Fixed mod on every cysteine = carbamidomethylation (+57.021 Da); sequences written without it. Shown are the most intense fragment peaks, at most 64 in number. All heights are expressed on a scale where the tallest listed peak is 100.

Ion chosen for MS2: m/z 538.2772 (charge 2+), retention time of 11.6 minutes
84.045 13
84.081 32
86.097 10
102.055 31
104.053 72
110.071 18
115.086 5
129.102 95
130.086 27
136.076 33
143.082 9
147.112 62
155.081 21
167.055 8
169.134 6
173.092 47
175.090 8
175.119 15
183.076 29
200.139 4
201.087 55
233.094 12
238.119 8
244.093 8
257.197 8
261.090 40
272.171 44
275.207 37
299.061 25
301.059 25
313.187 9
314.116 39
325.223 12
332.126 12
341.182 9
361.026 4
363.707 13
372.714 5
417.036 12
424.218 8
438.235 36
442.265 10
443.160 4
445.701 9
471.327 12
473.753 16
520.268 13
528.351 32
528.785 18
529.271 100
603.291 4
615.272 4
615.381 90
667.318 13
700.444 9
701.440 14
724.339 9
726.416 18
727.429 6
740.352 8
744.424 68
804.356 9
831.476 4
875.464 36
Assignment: EAMESGPVKK
Probability: 0.99
Alternatives: none in contention
Modifications: none
Chemical formula: C45H78N12O16S
Monoisotopic mass: 1074.5379 Da
Backbone bonds with an ion: 8 of 9
Protein: Glutamine synthetase (A0A7M7IQ76)
Taxon: Nasonia vitripennis
Observed mass: 1074.540 Da
Fragment ions:
84.045 13 immonium E-18
84.081 32 immonium K-17
86.097 10 ?
102.055 31 a(1)
104.053 72 immonium M
110.071 18 ?
115.086 5 ?
129.102 95 y(1)-18
130.086 27 y(1)-17
136.076 33 ?
143.082 9 ?
147.112 62 y(1)
155.081 21 internal-GP
167.055 8 ?
169.134 6 ?
173.092 47 a(2)
175.090 8 ?
175.119 15 ?
183.076 29 b(2)-18
200.139 4 ?
201.087 55 b(2)
233.094 12 internal-ME-28
238.119 8 ?
244.093 8 ?
257.197 8 y(2)-18
261.090 40 internal-ME
272.171 44 ?
275.207 37 y(2)
299.061 25 ?
301.059 25 ?
313.187 9 ?
314.116 39 b(3)-18
325.223 12 internal-PVK
332.126 12 b(3)
341.182 9 internal-SGPV
361.026 4 ?
363.707 13 y(7)-18^2
372.714 5 y(7)^2
417.036 12 ?
424.218 8 ?
438.235 36 y(8)^2
442.265 10 ?
443.160 4 b(4)-18
445.701 9 ?
471.327 12 y(4)
473.753 16 y(9)^2
520.268 13 ?
528.351 32 y(5)
528.785 18 ?
529.271 100 p-18^2
603.291 4 ?
615.272 4 ?
615.381 90 y(6)
667.318 13 ?
700.444 9 ?
701.440 14 ?
724.339 9 ?
726.416 18 y(7)-18
727.429 6 ?
740.352 8 ?
744.424 68 y(7)
804.356 9 ?
831.476 4 ?
875.464 36 y(8)

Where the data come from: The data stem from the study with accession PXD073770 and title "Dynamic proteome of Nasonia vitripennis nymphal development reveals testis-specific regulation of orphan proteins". The sample analysed here came from Nasonia vitripennis. Enzyme used for proteolysis: trypsin. The mass spectrometer was Q Exactive HF.